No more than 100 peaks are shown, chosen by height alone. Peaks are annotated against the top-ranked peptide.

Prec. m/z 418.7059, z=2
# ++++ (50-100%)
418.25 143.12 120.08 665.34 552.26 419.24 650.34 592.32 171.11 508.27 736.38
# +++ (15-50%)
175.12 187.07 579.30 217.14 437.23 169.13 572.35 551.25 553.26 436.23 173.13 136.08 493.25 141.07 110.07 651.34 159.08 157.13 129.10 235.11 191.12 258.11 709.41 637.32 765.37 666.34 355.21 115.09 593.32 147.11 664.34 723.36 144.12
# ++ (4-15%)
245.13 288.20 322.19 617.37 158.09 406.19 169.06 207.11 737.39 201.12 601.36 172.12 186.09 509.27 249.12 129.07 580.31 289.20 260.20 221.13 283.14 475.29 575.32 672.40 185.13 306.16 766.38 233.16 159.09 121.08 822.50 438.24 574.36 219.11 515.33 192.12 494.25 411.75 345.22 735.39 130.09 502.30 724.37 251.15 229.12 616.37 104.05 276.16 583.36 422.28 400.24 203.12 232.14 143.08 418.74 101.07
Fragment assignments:
120.08 → imm(F)
121.08 → imm(F)+i
158.09 → y1-17
159.08 → a2
159.09 → imm(W)
169.06 → b2-18
175.12 → y1
187.07 → b2
258.11 → b3
322.19 → y2
508.27 → y3
509.27 → y3+i
579.30 → y4
580.31 → y4+i
650.34 → y5
651.34 → y5+i
765.37 → y6
766.38 → y6+i
Shortlist:
1. ADAAWFR (0.99)
Mods: none; Error: -0.5 ppm; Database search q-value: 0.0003; Residues the ladder does not order: none
Likely also present: GQTFLHGGLGIR, charge 3, m/z 419.24; its peaks: b2 186.09, y2 288.20, y3 345.22, y5 515.33, y6 572.35, y7 709.41, y8 822.50

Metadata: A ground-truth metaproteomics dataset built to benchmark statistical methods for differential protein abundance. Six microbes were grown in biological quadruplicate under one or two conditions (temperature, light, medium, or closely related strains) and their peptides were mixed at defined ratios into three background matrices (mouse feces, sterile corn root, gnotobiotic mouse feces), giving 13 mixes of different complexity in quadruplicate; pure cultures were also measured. The peptides result from digestion with trypsin. The spectra come from Orbitrap Exploris 480, and fragmentation was by HCD.